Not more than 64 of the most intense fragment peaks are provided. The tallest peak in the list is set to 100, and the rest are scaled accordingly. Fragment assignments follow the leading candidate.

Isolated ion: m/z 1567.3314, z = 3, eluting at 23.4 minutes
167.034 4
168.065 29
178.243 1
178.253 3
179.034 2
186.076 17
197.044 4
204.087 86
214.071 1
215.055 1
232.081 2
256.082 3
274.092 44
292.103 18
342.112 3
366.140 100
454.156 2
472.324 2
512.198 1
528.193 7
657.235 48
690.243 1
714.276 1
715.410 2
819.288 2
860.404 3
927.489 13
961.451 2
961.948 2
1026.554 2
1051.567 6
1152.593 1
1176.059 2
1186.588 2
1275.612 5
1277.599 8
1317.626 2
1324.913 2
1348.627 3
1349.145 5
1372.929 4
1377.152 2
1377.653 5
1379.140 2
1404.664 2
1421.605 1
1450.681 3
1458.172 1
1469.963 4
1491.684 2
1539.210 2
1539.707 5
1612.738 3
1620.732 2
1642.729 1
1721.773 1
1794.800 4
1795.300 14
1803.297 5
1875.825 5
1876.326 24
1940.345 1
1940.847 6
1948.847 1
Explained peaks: no assignments
Ranking: no reliable match

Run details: Organism of origin: Homo sapiens. Experimental condition: material: blood plasma IgG; clinical group: healthy control. The protease used was trypsin. Which instrument and fragmentation? Orbitrap Fusion Lumos and HCD.